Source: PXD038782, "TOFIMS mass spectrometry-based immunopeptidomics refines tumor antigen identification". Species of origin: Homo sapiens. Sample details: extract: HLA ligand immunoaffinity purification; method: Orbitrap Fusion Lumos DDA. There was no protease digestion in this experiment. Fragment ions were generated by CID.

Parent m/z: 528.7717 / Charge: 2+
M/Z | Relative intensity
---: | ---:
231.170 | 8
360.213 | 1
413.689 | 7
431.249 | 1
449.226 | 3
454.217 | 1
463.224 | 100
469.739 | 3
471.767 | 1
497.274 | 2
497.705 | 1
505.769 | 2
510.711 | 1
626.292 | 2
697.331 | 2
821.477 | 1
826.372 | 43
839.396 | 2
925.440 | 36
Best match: HPYEVAEVI
Est. probability: 98%
PTMs: none
Molecular formula: C49H73N11O15
Calculated monoisotopic mass: 1055.5288 Da
Cleavages seen: 4 of 8
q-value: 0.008
Protein match: Protein CutA (CUTA, O60888)
Species: Homo sapiens
Order not shown by the fragments: H1-V5
Peak assignments:
- b8^2+, 463.224
- b7, 826.372
- b8, 925.440
- y2, 231.170
- b7^2+, 413.689
- b6, 697.331
- b5, 626.292
- b8-18^2+, 454.217
- y3, 360.213
- y4, 431.249